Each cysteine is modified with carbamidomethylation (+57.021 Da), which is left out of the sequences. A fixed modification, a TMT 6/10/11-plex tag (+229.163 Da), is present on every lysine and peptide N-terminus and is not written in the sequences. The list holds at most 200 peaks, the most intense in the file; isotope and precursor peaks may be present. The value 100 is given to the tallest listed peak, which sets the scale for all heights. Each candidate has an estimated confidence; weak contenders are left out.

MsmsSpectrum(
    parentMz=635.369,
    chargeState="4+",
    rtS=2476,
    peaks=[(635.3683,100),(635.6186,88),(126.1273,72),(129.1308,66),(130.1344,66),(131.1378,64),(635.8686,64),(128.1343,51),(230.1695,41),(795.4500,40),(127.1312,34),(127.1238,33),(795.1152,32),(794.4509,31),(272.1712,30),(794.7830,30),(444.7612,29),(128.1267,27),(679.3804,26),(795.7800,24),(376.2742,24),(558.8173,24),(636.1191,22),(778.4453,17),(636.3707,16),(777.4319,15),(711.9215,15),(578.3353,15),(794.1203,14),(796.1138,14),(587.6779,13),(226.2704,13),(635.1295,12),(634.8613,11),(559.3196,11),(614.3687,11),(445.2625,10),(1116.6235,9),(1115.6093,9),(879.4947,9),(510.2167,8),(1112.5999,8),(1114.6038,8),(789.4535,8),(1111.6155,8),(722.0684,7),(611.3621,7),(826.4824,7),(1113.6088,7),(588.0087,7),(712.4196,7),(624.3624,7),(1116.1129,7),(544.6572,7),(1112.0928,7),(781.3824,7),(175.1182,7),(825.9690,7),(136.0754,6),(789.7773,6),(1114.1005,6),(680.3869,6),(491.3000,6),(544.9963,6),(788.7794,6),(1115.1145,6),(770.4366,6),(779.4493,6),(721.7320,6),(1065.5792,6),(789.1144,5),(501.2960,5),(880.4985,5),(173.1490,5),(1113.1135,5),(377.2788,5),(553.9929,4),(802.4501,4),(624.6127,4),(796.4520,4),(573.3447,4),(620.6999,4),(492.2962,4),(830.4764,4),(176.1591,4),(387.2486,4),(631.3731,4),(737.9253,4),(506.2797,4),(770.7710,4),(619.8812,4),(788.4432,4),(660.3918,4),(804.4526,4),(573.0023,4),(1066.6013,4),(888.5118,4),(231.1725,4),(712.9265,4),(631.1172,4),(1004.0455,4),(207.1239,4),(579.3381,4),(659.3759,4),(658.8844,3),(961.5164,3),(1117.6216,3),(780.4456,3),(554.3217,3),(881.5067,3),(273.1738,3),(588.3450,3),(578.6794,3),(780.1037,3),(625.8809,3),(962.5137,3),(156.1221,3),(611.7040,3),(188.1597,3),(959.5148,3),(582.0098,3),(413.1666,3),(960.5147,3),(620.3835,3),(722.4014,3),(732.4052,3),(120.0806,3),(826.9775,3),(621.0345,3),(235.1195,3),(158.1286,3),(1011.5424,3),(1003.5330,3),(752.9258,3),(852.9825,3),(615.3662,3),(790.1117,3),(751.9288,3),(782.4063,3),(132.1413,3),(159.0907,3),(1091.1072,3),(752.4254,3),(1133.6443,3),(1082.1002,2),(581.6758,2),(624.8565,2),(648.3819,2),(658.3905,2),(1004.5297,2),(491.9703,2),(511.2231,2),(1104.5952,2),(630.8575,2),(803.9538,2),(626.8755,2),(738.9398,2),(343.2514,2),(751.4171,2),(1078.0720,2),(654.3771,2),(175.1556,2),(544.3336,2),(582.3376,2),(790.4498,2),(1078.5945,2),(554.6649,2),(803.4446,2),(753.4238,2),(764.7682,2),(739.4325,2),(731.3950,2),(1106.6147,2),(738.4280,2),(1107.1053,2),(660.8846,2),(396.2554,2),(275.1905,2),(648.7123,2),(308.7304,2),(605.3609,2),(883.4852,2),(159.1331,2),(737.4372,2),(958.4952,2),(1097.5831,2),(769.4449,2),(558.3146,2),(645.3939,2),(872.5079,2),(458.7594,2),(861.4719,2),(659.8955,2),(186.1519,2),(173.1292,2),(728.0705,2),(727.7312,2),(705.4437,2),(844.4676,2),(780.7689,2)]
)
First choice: GKEDLDKWTVTSDK
Estimated probability: 0.99
Other candidates: n/a
PTMs: only the fixed ones
Elemental formula: C102[13C]16H192N22[15N]4O34
Calculated monoisotopic mass: 2537.4512 Da
Intensity explained: 60%
Backbone bonds with an ion: 12 of 13
From protein: Complex I intermediate-associated protein 30, mitochondrial (NDUFAF1, Q9Y375)
Residues: 129-142
Organism: Homo sapiens
Precursor neutral mass: 2537.447 Da
Stretches of unproven order: K2-E3
Marked peaks: 126.1273 reporter ion | 127.1238 reporter ion | 127.1312 reporter ion | 128.1267 reporter ion | 128.1343 reporter ion | 129.1308 reporter ion | 130.1344 reporter ion | 131.1378 reporter ion | 132.1413 reporter ion isotope | 159.0907 imm. W | 230.1695 intact tag | 231.1725 intact tag isotope | 376.2742 y1 | 377.2788 y1 isotope | 387.2486 b3^2 | 444.7612 b4^2 | 445.2625 b4^2 isotope | 491.3000 y2 | 491.9703 b7^3 | 492.2962 b5-H2O^2 | 501.2960 b5^2 | 553.9929 b8^3 | 558.8173 b6^2 | 559.3196 b6^2 isotope | 578.3353 y3 | 579.3381 y3 isotope | 587.6779 b9^3 | 588.0087 b9^3 isotope | 588.3450 b9^3 2nd isotope | 620.6999 b10^3 | 621.0345 b10^3 isotope | 630.8575 p-H2O^4 | 631.1172 p-NH3^4 | 631.3731 p-NH3^4 isotope | 635.3683 p^4 | 635.6186 p^4 isotope | 635.8686 p^4 2nd isotope | 636.1191 p^4 3rd isotope | 645.3939 KWT internal | 654.3771 b11^3 | 679.3804 y4 | 680.3869 y4 isotope | 711.9215 y8^2 | 712.4196 y8^2 isotope | 712.9265 y8^2 2nd isotope | 721.7320 b13^3 | 722.0684 b13^3 isotope | 722.4014 b13^3 2nd isotope | 737.4372 b7^2 | 751.4171 y13^3 | 769.4449 y9^2 | 778.4453 y5 | 779.4493 y5 isotope | 780.4456 y5 2nd isotope | 825.9690 y10^2 | 830.4764 b8^2 | 861.4719 y6-H2O | 872.5079 b9-NH3^2 | 879.4947 y6 | 880.4985 y6 isotope | 881.5067 y6 2nd isotope | 883.4852 y11^2 | 888.5118 b4 | 1065.5792 y7 | 1082.1002 b13^2

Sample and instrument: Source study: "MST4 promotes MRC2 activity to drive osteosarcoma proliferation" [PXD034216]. The biological material was derived from Homo sapiens. Conditions of this sample: strain: SaOS-2; material: osteosarcoma cells; tmt mix: MST4 overexpression and empty vector control, three replicates each. Digestion: trypsin. Acquisition: HCD on Orbitrap Fusion.